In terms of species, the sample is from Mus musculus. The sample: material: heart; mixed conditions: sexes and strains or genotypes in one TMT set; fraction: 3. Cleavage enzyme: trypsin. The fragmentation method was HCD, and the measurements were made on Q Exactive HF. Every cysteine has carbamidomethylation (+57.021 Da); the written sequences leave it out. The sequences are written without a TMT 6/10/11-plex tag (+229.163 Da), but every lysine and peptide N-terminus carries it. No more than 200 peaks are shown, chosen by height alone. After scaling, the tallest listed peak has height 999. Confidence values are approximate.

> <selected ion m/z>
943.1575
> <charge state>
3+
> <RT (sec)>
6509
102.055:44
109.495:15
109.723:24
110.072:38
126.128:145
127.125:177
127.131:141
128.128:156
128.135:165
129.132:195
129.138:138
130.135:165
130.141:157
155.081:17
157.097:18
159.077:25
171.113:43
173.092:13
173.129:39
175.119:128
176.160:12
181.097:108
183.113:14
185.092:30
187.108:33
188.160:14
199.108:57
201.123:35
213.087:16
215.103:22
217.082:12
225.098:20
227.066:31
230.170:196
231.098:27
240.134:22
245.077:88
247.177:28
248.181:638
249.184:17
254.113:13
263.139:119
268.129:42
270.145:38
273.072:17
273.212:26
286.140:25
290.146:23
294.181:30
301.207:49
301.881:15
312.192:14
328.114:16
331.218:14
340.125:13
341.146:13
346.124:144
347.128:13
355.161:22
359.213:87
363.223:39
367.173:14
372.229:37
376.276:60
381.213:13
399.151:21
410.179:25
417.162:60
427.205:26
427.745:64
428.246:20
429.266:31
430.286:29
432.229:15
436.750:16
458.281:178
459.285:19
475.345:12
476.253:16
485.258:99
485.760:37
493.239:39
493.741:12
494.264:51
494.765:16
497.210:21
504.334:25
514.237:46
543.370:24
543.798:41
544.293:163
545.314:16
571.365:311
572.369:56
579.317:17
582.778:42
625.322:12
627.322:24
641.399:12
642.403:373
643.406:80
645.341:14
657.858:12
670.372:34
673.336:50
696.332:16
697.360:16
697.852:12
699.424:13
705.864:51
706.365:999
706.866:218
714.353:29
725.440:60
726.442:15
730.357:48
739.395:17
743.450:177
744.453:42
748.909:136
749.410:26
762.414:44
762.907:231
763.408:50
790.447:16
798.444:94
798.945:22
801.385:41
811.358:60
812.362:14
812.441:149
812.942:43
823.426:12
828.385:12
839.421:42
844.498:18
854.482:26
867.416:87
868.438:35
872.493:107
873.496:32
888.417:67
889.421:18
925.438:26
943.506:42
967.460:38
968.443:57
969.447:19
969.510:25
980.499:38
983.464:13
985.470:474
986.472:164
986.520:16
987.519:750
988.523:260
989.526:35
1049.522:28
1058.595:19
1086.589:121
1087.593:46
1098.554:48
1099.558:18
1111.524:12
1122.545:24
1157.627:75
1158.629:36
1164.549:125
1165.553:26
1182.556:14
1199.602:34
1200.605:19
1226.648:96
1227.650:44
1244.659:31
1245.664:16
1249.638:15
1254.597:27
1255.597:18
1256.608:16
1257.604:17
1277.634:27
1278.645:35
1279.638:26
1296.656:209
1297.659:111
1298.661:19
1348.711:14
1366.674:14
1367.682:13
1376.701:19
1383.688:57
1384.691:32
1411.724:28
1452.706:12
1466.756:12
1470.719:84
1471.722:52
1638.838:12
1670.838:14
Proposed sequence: EVIATEDVASLSSPTLPSSSLSHDR (confidence 99%)
Modified residues: only the fixed ones
Molecular formula: C117[13C]4H200N31[15N]O45
Monoisotopic mass: 2826.4450 Da
Backbone bonds with an ion: 24 of 24
Protein: LIM domain only 7 (Lmo7, A0AAQ4VMW3)
Position in protein: 970-994
Organism: Mus musculus
Neutral mass: 2826.451 Da
Interpreted peaks: 175.119 -> y1, 290.146 -> y2, 427.205 -> y3, 514.237 -> y4, 627.322 -> y5, 714.353 -> y6, 801.385 -> y7, 888.417 -> y8, 985.470 -> y9, 493.239 -> y9++, 1098.554 -> y10, 1199.602 -> y11, 1296.656 -> y12, 1383.688 -> y13, 1470.719 -> y14, 1670.838 -> y16, 359.213 -> b1, 458.281 -> b2, 571.365 -> b3, 642.403 -> b4, 743.450 -> b5, 872.493 -> b6, 987.519 -> b7, 1086.589 -> b8, 1157.627 -> b9, 1244.659 -> b10, 410.179 -> y3-NH3, 497.210 -> y4-NH3, 967.460 -> y9-H2O, 968.443 -> y9-NH3, 1278.645 -> y12-H2O, 1452.706 -> y14-H2O, 725.440 -> b5-H2O, 854.482 -> b6-H2O, 969.510 -> b7-H2O, 1226.648 -> b10-H2O, 331.218 -> a1, 430.286 -> a2, 543.370 -> a3, 844.498 -> a6, 1058.595 -> a8, 155.081 -> internal AT-H2O, 157.097 -> internal SP-CO, 159.077 -> internal AS, 171.113 -> internal VA, 173.092 -> internal AT, 173.129 -> internal SL-CO, 181.097 -> internal PT-H2O, 183.113 -> internal SL-H2O, 185.092 -> internal SP, 187.108 -> internal DV-CO, 199.108 -> internal PT, 201.123 -> internal SL, 213.087 -> internal TE-H2O, 215.103 -> internal DV, 217.082 -> internal ED-CO, 225.098 -> internal SH, 227.066 -> internal ED-H2O, 231.098 -> internal TE, 245.077 -> internal ED, 286.140 -> internal DVA, 294.181 -> internal PTL-H2O, 312.192 -> internal PTL, 328.114 -> internal TED-H2O, 340.125 -> internal SHD, 346.124 -> internal TED, 417.162 -> internal ATED, 102.055 -> immonium E, 110.072 -> immonium H, 230.170 -> tag ion, 126.128 -> tag reporter, 127.125 -> tag reporter, 127.131 -> tag reporter, 128.128 -> tag reporter, 128.135 -> tag reporter, 129.132 -> tag reporter, 129.138 -> tag reporter, 130.135 -> tag reporter, 130.141 -> tag reporter, 347.128 -> internal TED isotope, 459.285 -> b2 isotope, 493.741 -> y9++ isotope, 572.369 -> b3 isotope, 643.406 -> b4 isotope, 726.442 -> b5-H2O isotope, 744.453 -> b5 isotope, 873.496 -> b6 isotope, 889.421 -> y8 isotope, 969.447 -> y9-NH3 isotope, 986.472 -> y9 isotope, 988.523 -> b7 isotope, 989.526 -> b7 2nd isotope, 1087.593 -> b8 isotope, 1099.558 -> y10 isotope, 1158.629 -> b9 isotope, 1200.605 -> y11 isotope, 1227.650 -> b10-H2O isotope, 1245.664 -> b10 isotope, 1279.638 -> y12-H2O isotope, 1297.659 -> y12 isotope, 1298.661 -> y12 2nd isotope, 1384.691 -> y13 isotope, 1471.722 -> y14 isotope